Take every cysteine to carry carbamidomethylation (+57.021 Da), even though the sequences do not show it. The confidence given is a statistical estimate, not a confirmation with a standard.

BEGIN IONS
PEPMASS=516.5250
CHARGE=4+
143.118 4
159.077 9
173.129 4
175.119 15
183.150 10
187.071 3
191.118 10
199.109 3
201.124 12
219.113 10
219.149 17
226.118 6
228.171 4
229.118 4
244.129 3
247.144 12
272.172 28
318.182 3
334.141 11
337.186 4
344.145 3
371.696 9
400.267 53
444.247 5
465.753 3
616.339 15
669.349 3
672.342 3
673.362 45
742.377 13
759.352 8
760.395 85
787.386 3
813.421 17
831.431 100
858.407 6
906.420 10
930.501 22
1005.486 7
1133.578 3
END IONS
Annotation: [(159.08, "internal AS"), (173.13, "internal VT-CO"), (175.12, "y1"), (187.07, "internal DA"), (191.12, "internal AF-CO"), (201.12, "internal VT"), (219.11, "internal AF"), (219.15, "internal FV-CO"), (228.17, "b2"), (229.12, "internal DL"), (244.13, "internal DK"), (247.14, "internal FV"), (272.17, "y2"), (318.18, "internal AFV"), (334.14, "internal DAF"), (337.19, "y6 2+"), (344.15, "internal DLD"), (371.70, "y7-H2O 2+"), (400.27, "y3"), (444.25, "b4"), (465.75, "y9 2+"), (616.34, "y5"), (673.36, "y6"), (742.38, "y7-H2O"), (760.40, "y7"), (813.42, "y8-H2O"), (831.43, "y8"), (930.50, "y9"), (1133.58, "b10")]
Suggested sequence: KVTDKDLDAFVASGTDKPR
Conf.: near certain
Modified residues: none
Theoretical neutral mass: 2062.0695 Da
Precursor mass error: +0.7 ppm
Cleavages seen: 10 of 18
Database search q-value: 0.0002
Protein match: protein disulfide-isomerase (BJF96_g9513, A0A2J8DXY0)
Position in protein: 147-165
Protein's organism: Verticillium dahliae
Observed mass: 2062.071 Da
Order not fixed by the main ion series: K1-V2, T3-D4, K5-F10, T15-D16

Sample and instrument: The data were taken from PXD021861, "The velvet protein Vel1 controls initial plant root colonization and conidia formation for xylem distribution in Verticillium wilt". organism=Verticillium dahliae JR2. The sample: strain: JR2; material: mycelium; medium: potato dextrose medium; time: 72 h growth; extract: GFP-Trap affinity pull-down. Cleaved with trypsin. MS instrument: Q Exactive HF. These are deconvoluted peaks, so an ion of higher charge, the precursor included, can appear at its 1+ m/z.